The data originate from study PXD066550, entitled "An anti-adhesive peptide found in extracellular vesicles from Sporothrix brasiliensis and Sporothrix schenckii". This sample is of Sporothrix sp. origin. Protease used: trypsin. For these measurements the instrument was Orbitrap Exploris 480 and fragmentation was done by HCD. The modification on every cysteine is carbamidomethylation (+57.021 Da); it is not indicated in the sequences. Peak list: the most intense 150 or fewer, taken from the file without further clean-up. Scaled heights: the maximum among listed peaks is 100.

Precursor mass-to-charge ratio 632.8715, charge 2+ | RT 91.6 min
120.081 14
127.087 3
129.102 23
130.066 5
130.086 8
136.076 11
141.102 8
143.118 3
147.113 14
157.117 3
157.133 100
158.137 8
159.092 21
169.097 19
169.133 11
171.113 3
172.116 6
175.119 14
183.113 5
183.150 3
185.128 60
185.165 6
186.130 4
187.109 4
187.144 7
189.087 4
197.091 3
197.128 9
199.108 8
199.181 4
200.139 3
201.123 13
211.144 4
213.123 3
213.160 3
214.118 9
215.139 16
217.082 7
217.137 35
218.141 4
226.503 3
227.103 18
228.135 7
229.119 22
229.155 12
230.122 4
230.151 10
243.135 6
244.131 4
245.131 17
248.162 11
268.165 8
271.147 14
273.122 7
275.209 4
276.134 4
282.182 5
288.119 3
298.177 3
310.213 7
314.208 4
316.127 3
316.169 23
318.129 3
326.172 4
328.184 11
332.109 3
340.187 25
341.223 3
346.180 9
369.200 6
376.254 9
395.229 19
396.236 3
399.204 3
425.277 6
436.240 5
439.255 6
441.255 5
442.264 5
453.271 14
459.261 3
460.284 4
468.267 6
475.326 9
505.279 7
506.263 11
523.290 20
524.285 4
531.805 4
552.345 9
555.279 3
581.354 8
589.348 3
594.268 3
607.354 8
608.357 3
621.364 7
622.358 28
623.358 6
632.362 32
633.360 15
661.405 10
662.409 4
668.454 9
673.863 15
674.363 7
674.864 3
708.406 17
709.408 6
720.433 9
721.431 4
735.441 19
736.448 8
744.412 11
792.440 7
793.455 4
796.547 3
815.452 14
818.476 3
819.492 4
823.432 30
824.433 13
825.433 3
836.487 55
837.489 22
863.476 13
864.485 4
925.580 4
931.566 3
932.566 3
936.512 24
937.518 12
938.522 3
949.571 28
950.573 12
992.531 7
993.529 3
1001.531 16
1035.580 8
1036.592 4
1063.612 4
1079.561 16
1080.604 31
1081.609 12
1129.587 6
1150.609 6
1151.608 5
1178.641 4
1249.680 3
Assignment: AIMLTLVQFTK
Match probability: 99%
Modifications: none
Formula: C59H101N13O15S
Monoisotopic mass: 1263.7261 Da
Precursor error: +1.9 ppm
Matched intensity: 39%
Backbone bonds with an ion: 9 of 10
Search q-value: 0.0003
Neutral mass: 1263.728 Da
Interpreted peaks: immonium F at 120.081, y1-H2O at 129.102, y1-NH3 at 130.086, y1 at 147.113, a2 at 157.133, a2 isotope at 158.137, b2 at 185.128, b2 isotope at 186.130, y2-H2O at 230.151, y2 at 248.162, int TLV at 314.208, b3 at 316.169, int MLT at 346.180, y3 at 395.229, y3 isotope at 396.236, int TLVQ at 442.264, int IMLT at 459.261, y4-H2O at 505.279, y4-NH3 at 506.263, y4 at 523.290, y9-H2O++ at 531.805, y5 at 622.358, y5 isotope at 623.358, y6 at 735.441, y6 isotope at 736.448, y7-H2O at 818.476, y7 at 836.487, y7 isotope at 837.489, y8-H2O at 931.566, y8-H2O isotope at 932.566, y8 at 949.571, y8 isotope at 950.573, y9 at 1080.604, y9 isotope at 1081.609